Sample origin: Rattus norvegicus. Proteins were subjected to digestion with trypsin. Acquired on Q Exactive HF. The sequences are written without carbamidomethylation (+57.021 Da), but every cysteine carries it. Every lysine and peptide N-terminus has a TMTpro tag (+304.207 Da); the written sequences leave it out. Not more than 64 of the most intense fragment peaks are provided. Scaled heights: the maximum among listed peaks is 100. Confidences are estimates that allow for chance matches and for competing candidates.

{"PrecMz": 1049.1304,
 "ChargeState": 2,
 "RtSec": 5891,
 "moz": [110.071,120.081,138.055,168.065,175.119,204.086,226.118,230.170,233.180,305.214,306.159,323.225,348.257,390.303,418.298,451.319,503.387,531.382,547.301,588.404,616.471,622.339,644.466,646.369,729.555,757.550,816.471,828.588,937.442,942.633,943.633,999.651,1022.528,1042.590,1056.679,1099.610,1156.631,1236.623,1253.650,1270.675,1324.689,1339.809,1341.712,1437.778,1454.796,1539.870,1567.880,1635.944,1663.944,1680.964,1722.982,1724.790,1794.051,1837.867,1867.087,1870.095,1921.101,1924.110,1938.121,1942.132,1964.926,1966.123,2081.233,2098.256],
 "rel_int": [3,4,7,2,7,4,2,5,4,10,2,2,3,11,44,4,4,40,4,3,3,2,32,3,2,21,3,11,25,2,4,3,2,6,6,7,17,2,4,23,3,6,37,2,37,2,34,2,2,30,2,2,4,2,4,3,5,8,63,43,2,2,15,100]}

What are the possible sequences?
LIILANGGPQGLVQIMR
Confidence in the match: high, 99%

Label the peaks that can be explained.
175.12 y1; 305.21 intact tag; 306.16 y2; 390.30 a1; 418.30 b1; 503.39 a2; 531.38 b2; 547.30 y4; 616.47 a3; 644.47 b3; 646.37 y5; 729.56 a4; 757.55 b4; 816.47 y7; 828.59 b5; 942.63 b6; 999.65 b7; 1056.68 b8

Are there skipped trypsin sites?
No.

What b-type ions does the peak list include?
b1, b2, b3, b4, b5, b6, b7 and b8.

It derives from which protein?
Junction plakoglobin (Jup, Q6P0K8), residues 304 to 320.

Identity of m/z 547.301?
Ion: y4. m/z: 547.301. Corresponds to the last 4 residues (QIMR), charge 1+.